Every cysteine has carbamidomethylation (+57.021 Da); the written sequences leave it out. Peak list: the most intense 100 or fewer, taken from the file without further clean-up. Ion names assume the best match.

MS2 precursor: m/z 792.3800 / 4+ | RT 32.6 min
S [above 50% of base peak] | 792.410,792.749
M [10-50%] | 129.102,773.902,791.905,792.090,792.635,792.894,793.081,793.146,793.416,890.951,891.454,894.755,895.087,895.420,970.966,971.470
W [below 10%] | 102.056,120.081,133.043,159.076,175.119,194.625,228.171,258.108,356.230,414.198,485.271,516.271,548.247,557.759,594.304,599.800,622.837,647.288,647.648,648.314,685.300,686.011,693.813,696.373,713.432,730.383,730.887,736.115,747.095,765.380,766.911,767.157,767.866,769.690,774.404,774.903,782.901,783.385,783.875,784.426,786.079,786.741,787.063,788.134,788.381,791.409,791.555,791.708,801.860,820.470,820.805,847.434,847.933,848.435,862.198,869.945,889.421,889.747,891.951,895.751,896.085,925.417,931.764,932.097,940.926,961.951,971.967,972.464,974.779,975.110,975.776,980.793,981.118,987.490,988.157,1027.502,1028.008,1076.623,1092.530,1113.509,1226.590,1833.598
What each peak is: 102.06 -> Imm-E, 120.08 -> Imm-F, 133.04 -> Imm-C(cam), 159.08 -> internal-GT, 175.12 -> y1, 194.63 -> y3++, 228.17 -> b2, 258.11 -> internal-QE, 356.23 -> b3, 485.27 -> b4, 516.27 -> y14+++, 548.25 -> b10-H2O++, 594.30 -> y16+++, 647.65 -> y17+++, 685.30 -> b12-NH3++, 693.81 -> b12++, 730.38 -> y13++, 730.89 -> y13++ 13C, 765.38 -> y14-NH3++, 773.90 -> y14++, 774.40 -> y14++ 13C, 774.90 -> y14++ 13C2, 788.13 -> precursor-NH3++++, 788.38 -> precursor-NH3++++ 13C, 801.86 -> b14-H2O++, 847.43 -> y15++, 847.93 -> y15++ 13C, 848.44 -> y15++ 13C2, 890.95 -> y16++, 891.45 -> y16++ 13C, 891.95 -> y16++ 13C2, 894.76 -> y24+++, 895.09 -> y24+++ 13C, 895.42 -> y24+++ 13C2, 895.75 -> y24+++ 13C3, 970.97 -> y17++, 971.47 -> y17++ 13C, 971.97 -> y17++ 13C2, 972.46 -> y17++ 13C3, 1027.50 -> y18++, 1028.01 -> y18++ 13C, 1113.51 -> b10, 1226.59 -> b11
Proposed peptide: VKQEPGTEDEICSFSGGVKQEKTEDGRR, 90%
Molecular formula: C130H212N40O50S | Precursor error: -2.8 ppm | Explained intensity: 37% | Bond coverage: 11 of 27 | Protein match: E3 ubiquitin-protein ligase TRIM33 (TRIM33, Q9UPN9) | Position in protein: 775-802 | Precursor neutral mass: 3165.491 Da

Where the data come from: Sample species: Homo sapiens. Conditions of this sample: strain: K562; material: cytoplasmic fraction; extract: total protein; method: nanoLC-MS/MS Q Exactive Plus, data-dependent. Proteins were subjected to digestion with trypsin. Frag. method: HCD.